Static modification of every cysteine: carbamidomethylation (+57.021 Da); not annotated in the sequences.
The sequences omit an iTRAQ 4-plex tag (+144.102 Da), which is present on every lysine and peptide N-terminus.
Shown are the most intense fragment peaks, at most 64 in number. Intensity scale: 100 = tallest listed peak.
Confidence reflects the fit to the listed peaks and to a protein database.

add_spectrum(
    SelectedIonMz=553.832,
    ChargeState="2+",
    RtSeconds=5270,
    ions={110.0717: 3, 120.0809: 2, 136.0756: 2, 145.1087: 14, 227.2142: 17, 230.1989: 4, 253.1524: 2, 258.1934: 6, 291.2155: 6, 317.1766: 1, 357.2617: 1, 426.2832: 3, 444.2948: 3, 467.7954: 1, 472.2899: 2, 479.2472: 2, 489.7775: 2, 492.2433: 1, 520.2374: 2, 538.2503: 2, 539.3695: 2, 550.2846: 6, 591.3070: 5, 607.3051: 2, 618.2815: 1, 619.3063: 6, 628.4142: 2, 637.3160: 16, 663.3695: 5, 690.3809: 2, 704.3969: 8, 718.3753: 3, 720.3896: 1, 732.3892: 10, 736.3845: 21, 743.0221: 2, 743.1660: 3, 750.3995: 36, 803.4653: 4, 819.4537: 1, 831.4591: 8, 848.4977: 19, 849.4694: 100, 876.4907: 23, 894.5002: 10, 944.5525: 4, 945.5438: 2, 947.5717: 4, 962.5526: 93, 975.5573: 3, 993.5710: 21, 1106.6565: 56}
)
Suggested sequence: IVSLAPEVL, carrying a sodium ion in place of a proton (+21.982 Da) at an undetermined site (probable, 90%)
Source protein: Large ribosomal subunit protein uL14 (rplN, Q5F5T7); Measured neutral mass: 1105.649 Da
Fragment assignments:
145.11,cleaved tag
230.20,a1
258.19,b1
357.26,b2
426.28,b3-H2O
444.29,b3
479.25,y4
539.37,b4-H2O
550.28,y5
628.41,b5
663.37,y6
732.39,y7-H2O
750.40,y7
831.46,y8-H2O
848.50,a7
849.47,y8
876.49,b7
947.57,a8
975.56,b8
1106.66,parent

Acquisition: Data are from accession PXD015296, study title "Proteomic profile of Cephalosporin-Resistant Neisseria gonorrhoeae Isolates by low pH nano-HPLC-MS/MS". In terms of species, the sample is from Neisseria gonorrhoeae. Conditions of this sample: material: cells; medium: GC agar; time: 20 h growth; extract: whole-cell lysate, tryptic peptides; itraq channels: reference strain ATCC 49226 (114) and three cephalosporin-resistant clinical isolates (115, 116, 117). Protease: trypsin. Measurements were performed with Q Exactive as the instrument.